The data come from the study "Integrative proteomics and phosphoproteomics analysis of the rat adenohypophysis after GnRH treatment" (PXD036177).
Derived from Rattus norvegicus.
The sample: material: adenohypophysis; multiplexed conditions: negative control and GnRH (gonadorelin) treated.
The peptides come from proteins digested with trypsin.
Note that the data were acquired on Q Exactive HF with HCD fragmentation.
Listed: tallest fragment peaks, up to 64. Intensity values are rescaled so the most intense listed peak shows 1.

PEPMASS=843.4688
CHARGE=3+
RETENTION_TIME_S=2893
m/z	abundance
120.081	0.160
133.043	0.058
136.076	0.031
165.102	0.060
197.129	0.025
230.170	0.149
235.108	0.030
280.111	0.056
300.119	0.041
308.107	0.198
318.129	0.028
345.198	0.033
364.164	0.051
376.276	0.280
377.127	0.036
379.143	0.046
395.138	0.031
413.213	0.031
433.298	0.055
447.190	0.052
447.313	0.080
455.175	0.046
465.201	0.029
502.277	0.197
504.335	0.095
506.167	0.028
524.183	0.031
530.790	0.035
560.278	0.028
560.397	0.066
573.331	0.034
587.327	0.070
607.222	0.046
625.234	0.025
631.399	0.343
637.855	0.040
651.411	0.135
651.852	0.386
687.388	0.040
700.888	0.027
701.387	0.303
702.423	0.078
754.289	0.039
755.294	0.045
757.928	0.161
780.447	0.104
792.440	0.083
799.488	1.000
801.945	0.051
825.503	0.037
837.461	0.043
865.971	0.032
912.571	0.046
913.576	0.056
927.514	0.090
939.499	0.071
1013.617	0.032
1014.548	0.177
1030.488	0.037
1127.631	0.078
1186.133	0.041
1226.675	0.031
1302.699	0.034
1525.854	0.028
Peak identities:
m/z 376.276: y1 +K(tmt)
m/z 504.335: y2 +Q
m/z 780.447: y4 +EF
m/z 927.514: y5 +F
m/z 1014.548: y6 +S
m/z 1127.631: y7 +L
m/z 1525.854: y11
m/z 345.198: b1 +(tmt)-D
m/z 502.277: b5++
m/z 530.790: b6++ +G
m/z 587.327: b7++ +L
m/z 1302.699: b8 +E
m/z 651.852: b8++
m/z 701.387: b9++ +V
m/z 757.928: b10++ +L
m/z 939.499: b13++ +SFE
m/z 792.440: b11-H2O++
m/z 865.971: b12-H2O++
m/z 837.461: precursor-H2O+++
m/z 235.108: int(SF)
m/z 120.081: Imm-F
m/z 230.170: whole tag
Top candidate: (tmt)-DK(tmt)GEDGLEVLSFEFQK(tmt)
Estimated probability: 99%
Runners-up: none
PTMs: a TMT 6/10/11-plex tag on the N-terminus, a TMT 6/10/11-plex tag on K2 and a TMT 6/10/11-plex tag on K16
Elemental formula: C106[13C]12H185N22[15N]3O35
Explained intensity: 45%
Bond coverage: 12 of 15
Protein's organism: Rattus norvegicus
Measured neutral mass: 2527.385 Da
Residues whose order the peaks leave open: K2-D5